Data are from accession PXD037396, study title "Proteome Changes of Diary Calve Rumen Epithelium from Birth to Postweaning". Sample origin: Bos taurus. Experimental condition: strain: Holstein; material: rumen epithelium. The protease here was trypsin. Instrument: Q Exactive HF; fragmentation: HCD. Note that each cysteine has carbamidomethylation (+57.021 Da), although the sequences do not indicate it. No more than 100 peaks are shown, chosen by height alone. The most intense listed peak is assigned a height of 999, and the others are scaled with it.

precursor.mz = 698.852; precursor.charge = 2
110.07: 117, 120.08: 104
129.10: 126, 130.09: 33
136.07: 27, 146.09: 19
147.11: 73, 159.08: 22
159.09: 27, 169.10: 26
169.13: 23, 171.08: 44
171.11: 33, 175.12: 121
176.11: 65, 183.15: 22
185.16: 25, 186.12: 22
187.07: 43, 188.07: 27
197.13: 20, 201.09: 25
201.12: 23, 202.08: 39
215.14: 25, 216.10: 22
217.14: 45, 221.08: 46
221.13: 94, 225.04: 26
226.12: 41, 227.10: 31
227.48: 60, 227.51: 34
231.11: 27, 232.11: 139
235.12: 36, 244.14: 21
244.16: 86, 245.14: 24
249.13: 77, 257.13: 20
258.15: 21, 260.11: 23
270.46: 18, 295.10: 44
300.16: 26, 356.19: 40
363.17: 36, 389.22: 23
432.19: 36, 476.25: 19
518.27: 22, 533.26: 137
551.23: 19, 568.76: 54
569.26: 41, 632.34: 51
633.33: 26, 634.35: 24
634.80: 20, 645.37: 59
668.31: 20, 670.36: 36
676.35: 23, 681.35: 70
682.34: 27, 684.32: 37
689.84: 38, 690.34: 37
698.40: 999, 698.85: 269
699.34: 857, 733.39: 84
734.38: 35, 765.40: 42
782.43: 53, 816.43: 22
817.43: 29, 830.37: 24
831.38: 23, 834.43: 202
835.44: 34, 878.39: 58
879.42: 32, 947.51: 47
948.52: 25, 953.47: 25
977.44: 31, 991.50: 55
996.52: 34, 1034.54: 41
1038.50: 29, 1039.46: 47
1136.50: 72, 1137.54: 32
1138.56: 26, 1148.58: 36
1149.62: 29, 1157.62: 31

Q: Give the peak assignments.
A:
mz,ion
120.08,F immonium
129.10,y1-18
130.09,y1-17
147.11,y1
221.13,a2
231.11,b2-18
249.13,b2
258.15,y2-17
363.17,b3
389.22,y3
432.19,b4-18
476.25,y4
533.26,y5
632.34,y6
689.84,precursor-18^2
690.34,precursor-17^2
733.39,y7
816.43,y8-18
834.43,y8
835.44,y8 isotope
947.51,y9
1034.54,y10
1148.58,y11

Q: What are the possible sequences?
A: FTNSLTTVGSNQK
Match confidence: confident, 99%

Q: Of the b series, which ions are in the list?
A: b2 and b3.